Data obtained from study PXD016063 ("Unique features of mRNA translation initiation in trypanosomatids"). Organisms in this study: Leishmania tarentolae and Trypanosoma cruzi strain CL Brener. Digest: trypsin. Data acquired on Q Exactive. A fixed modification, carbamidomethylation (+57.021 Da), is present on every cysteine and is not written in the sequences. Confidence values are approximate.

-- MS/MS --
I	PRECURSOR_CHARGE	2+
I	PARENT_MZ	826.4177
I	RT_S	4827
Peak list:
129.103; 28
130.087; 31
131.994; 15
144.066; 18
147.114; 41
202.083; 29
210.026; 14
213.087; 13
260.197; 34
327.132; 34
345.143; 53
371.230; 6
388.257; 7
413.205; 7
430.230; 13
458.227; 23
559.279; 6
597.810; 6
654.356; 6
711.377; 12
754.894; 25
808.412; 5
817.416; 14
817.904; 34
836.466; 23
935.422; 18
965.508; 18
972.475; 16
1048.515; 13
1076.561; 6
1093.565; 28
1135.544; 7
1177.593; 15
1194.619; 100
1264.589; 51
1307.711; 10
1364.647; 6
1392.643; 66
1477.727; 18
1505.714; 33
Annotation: 147.114 = y1 +K, 260.197 = y2 +L, 388.257 = y3 +Q, 836.466 = y6 +RYE, 965.508 = y7 +E, 1093.565 = y8 +Q, 1194.619 = y9 +T, 597.810 = y9(2+), 1307.711 = y10 +I, 654.356 = y10(2+), 711.377 = y11(2+) +N, 754.894 = y12(2+) +S, 144.066 = b1 +(+42.01)-T, 345.143 = b3 +SN, 458.227 = b4 +I, 559.279 = b5 +T, 972.475 = b8 +QER, 1135.544 = b9 +Y, 1264.589 = b10 +E, 1392.643 = b11 +Q, 1505.714 = b12 +L, 129.103 = y1-H2O, 130.087 = y1-NH3, 371.230 = y3-NH3, 1177.593 = y9-NH3, 213.087 = b2-H2O, 327.132 = b3-H2O, 430.230 = a4, 1364.647 = a11, 1477.727 = a12, 817.416 = precursor-H2O(2+), 817.904 = precursor-NH3(2+), 202.083 = int SN
Putative peptide: (+42.01)-TSNITQERYEQLK 0.99
PTMs: acetylation on the N-terminus
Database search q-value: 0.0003
Protein match: 40S ribosomal protein S15, putative (Tc00.1047053511809.130, Q4DGZ5)
Species: Trypanosoma cruzi
Measured neutral mass: 1650.821 Da
Order not shown by the fragments: none